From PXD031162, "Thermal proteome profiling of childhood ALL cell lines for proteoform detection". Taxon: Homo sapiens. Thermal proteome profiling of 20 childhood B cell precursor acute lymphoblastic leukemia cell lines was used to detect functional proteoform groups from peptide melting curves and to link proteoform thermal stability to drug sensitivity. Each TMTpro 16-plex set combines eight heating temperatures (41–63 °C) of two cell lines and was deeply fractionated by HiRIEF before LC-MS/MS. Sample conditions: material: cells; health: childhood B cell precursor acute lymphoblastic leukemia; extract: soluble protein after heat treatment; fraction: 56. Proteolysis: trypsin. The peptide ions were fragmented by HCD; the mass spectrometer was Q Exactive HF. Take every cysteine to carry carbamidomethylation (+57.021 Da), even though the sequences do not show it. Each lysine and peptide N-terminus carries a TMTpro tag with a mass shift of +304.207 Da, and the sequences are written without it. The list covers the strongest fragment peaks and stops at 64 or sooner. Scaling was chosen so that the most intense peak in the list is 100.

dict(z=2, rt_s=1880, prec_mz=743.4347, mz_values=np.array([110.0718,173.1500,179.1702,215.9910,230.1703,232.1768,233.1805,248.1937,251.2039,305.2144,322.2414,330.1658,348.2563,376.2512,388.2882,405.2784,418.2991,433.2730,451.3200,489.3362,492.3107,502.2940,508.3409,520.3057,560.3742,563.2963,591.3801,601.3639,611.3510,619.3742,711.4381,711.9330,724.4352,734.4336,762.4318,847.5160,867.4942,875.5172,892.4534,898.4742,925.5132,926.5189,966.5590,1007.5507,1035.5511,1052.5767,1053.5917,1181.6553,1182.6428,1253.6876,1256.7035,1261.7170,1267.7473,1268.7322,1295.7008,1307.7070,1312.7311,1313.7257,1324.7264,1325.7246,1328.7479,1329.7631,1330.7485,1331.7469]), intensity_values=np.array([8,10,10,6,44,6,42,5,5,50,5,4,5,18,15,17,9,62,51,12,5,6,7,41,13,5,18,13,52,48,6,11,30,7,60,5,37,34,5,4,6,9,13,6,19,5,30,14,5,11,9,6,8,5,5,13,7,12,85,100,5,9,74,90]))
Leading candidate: QSVE[+14.0157]LCK (0.90)
Modified residues: methylation on E4
Elemental formula: C52[13C]14H114N12[15N]4O19S
Calculated mass: 1484.8518 Da
Mass error: +2.1 ppm
Share of listed intensity explained: 45%
Bond coverage: 6 of 6
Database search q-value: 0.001
Observed mass: 1484.855 Da
Peak identities: 433.2730 b1, 762.4318 b4, 611.3510 y2, 451.3200 y1, 305.2144 cleaved tag, 619.3742 b3, 520.3057 b2, 867.4942 y4, 875.5172 b5, 724.4352 y3, 1053.5917 y6, 1035.5511 b6, 591.3801 a3, 405.2784 a1, 966.5590 y5, 601.3639 b3-H2O, 734.4336 precursor-H2O(2+), 1007.5507 a6, 502.2940 b2-H2O, 492.3107 a2, 847.5160 a5, 330.1658 int(SVE[+14.0157])